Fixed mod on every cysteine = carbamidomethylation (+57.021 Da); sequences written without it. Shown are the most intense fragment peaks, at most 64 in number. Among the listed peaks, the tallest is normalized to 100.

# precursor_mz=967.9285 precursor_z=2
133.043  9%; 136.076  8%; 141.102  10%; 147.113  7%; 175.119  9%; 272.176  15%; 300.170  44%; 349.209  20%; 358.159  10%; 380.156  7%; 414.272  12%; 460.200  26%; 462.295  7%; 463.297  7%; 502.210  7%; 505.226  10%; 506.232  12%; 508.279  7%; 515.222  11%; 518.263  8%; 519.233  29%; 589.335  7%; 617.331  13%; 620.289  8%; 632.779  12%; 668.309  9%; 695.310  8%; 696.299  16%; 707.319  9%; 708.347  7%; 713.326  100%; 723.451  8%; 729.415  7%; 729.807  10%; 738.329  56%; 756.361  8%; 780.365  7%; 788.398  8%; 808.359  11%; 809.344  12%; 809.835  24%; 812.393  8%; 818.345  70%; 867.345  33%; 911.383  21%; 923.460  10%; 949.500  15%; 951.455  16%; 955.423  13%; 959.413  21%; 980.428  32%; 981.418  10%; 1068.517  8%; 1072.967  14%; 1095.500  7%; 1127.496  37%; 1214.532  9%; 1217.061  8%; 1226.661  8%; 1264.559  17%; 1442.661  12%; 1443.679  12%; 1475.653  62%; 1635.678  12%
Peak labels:
175.119,y1+
519.233,y4+
620.289,y5+
707.319,y6+
867.345,y7+
980.428,y8+
1127.496,y9+
1264.559,y10+
632.779,y10++
1475.653,y12+
738.329,y12++
1635.678,y13+
818.345,y13++
911.383,y14++
300.170,b2+
460.200,b3+
808.359,b6+
955.423,b7+
1068.517,b8+
502.210,y4-NH3+
809.344,y13-H2O++
809.835,y13-NH3++
272.176,a2+
780.365,a6+
959.413,precursor-NH3++
133.043,imm(C(cam))
Matches:
- IWCPNHFICSTPSCR: 99%
Calculated monoisotopic mass: 1933.8386 Da | Precursor error: +2.0 ppm | Intensity explained: 56% | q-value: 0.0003 | Neutral mass: 1933.842 Da | Order taken from the database: P4-N5, P12-C14

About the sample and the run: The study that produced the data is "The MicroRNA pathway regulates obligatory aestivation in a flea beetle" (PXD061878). The material is from Psylliodes chrysocephalus. Sample details: material: whole body, adult females (pool of 4). The protease used was trypsin. The mass spectrometer used was Q Exactive, with HCD as the fragmentation method.